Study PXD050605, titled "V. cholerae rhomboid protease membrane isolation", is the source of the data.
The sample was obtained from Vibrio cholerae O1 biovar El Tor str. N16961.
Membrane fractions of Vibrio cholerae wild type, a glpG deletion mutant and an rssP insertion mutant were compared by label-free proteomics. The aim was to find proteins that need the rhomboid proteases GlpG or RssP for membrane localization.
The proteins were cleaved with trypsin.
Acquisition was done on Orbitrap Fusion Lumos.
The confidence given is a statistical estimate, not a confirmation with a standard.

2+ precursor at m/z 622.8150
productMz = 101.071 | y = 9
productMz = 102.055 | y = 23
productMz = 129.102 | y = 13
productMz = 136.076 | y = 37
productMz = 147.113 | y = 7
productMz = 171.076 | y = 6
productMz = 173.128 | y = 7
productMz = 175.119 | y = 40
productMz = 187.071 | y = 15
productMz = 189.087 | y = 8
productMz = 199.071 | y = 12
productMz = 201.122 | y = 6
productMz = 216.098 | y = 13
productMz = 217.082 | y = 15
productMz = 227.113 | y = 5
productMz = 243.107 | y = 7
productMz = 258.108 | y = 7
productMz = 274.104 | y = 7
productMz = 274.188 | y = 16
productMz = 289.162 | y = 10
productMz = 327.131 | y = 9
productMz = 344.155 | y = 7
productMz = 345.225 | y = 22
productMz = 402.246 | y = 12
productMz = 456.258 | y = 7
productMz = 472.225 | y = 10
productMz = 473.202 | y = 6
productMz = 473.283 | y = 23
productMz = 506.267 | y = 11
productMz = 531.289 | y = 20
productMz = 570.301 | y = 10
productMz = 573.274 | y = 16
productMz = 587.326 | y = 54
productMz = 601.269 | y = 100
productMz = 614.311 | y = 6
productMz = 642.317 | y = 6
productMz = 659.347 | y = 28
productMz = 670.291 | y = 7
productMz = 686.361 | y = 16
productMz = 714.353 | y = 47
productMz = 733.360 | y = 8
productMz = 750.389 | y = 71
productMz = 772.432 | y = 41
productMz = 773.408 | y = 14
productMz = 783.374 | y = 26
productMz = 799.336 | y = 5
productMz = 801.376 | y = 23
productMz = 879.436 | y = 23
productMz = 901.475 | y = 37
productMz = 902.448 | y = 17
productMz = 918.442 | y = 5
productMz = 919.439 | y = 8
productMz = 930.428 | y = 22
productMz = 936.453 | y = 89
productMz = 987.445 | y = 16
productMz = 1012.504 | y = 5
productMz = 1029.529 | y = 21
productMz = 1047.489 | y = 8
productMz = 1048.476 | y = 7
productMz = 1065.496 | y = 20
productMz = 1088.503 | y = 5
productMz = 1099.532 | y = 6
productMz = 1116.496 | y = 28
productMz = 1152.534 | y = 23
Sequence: SAGQELIQQDR
ID confidence: low
Runners-up: SQAGELIQQDR, very low; SAQGELIQQDR, very low
The order of two neighbouring residues is in doubt.
Observed mass: 1243.615 Da
Fragment annotation (best match):
mz,ion
101.071,immonium Q
102.055,immonium E
175.119,y1
216.098,b3
327.131,b4-NH3
344.155,b4
473.202,b5
506.267,y8-H2O++
642.317,y5-NH3
659.347,y5
772.432,y6
901.475,y7
1012.504,y8-NH3
1029.529,y8
Looks chimeric with: SRGNGELSEGEYNQAVR (3+, m/z 622.63): y2 274.188, y3 345.225, b5 472.225, y4 473.283, y5 587.326, b6 601.269, b7 714.353, y6 750.389, y7 879.436, b9 930.428, y8 936.453, b10 987.445, y9 1065.496, b11 1116.496, y10 1152.534